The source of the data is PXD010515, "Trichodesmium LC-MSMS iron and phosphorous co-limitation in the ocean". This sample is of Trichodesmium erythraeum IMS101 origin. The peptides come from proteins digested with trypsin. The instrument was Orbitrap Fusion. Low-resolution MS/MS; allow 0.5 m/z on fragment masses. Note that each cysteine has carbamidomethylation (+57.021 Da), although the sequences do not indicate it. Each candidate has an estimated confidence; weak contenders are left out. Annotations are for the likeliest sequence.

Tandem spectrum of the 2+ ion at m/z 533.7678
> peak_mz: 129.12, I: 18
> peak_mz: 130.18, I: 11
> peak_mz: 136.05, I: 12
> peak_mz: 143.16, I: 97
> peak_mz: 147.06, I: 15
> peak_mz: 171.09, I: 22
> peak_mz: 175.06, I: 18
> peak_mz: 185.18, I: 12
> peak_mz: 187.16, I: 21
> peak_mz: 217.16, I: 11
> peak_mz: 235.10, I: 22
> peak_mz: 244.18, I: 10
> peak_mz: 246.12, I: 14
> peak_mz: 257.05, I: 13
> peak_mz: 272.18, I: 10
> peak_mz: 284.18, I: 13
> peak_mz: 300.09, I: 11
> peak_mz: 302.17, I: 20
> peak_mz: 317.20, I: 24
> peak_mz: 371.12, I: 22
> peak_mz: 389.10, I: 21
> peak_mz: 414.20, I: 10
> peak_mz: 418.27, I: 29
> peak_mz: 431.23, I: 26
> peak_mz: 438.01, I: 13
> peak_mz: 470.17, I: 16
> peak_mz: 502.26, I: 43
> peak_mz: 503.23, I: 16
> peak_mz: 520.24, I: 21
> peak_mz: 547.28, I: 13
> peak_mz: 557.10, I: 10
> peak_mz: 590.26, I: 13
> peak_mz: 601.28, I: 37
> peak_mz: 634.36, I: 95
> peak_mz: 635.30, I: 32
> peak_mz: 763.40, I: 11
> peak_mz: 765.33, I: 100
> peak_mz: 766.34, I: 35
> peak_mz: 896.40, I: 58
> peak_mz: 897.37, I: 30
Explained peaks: y1 +K 147.06, y2 +V 246.12, y3 +A 317.20, y4 +T 418.27, y5 +E 547.28, y6 +S 634.36, y7 +M 765.33, y8 +M 896.40, b2 +GI 171.09, b3 +M 302.17, b5 +MS 520.24, y1-H2O 129.12, y3-NH3 300.09, b3-H2O 284.18, b5-H2O 502.26, a2 143.16, b5-H2O M+1 503.23, y6 M+1 635.30, y7 M+1 766.34, y8 M+1 897.37
Likeliest peptide: GIMMSETAVK (very strong, 99%)
Modifications: none | Mass error: +1.1 ppm | Intensity explained: 69% | Protein's organism: Trichodesmium erythraeum | Precursor neutral mass: 1065.521 Da